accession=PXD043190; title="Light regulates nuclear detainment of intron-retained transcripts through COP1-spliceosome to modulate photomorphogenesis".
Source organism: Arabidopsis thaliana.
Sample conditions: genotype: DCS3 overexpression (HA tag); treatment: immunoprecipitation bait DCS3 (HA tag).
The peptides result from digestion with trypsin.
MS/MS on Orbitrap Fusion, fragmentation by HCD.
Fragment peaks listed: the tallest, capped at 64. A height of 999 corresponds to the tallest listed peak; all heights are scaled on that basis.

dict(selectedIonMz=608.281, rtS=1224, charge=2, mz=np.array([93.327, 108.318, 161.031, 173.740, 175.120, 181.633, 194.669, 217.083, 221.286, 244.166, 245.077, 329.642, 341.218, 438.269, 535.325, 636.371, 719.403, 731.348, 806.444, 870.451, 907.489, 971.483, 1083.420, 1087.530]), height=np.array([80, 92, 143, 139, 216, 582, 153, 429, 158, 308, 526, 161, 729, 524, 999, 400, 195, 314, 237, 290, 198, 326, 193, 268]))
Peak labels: 217.08 a2, 244.17 y2, 245.08 b2, 341.22 y3, 438.27 y4, 535.33 y5, 636.37 y6, 719.40 y7-CH4SO, 806.44 y8-CH4SO, 870.45 y8, 907.49 y9-CH4SO, 971.48 y9
Rank 1: DETSM[Oxidation]TPPPPK
How sure: 99%
Calculated monoisotopic mass: 1214.5489 Da | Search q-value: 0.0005 | Neutral mass: 1214.547 Da